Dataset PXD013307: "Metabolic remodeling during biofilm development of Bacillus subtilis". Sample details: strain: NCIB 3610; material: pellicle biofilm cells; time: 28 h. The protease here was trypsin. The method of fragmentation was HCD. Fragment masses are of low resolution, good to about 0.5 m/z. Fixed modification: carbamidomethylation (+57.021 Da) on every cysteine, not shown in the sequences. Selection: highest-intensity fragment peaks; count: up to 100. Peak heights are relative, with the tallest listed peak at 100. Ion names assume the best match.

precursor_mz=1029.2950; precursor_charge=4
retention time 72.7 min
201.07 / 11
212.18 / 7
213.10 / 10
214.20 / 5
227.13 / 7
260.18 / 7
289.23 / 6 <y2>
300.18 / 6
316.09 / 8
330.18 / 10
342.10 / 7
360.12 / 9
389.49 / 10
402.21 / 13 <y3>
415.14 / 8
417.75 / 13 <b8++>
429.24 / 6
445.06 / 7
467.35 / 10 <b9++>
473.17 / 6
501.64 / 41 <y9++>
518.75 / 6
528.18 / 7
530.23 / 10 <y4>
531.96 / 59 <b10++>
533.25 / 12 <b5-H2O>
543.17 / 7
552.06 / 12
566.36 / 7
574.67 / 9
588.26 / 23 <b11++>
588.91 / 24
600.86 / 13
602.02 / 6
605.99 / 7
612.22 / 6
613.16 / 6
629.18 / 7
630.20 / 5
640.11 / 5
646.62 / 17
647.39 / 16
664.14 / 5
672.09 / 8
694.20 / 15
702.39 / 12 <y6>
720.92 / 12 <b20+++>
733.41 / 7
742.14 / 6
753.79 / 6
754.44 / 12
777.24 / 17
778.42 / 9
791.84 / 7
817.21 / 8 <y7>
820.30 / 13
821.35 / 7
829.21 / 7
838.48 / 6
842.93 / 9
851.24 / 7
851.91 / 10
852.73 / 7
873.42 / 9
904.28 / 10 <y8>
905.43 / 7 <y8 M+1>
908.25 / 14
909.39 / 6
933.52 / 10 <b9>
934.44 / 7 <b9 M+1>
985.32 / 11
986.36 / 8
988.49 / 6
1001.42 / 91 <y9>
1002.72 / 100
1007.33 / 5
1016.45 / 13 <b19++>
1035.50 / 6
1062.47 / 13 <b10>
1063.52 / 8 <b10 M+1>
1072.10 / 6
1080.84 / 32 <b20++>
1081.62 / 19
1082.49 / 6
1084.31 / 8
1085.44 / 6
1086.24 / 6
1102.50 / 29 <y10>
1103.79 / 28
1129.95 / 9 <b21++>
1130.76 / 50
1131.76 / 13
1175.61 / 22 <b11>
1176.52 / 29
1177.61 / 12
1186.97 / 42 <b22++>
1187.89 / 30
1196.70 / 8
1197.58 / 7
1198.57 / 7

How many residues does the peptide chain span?
38 residues long.

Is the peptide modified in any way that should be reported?
The answer is no.

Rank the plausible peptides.
- RVTGHLLGVEIPNPSMISEEVIIVAEDLTPSDTAQLNR 99%

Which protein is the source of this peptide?
Phosphoenolpyruvate-protein phosphotransferase (ptsI, P08838), residues 136 to 173.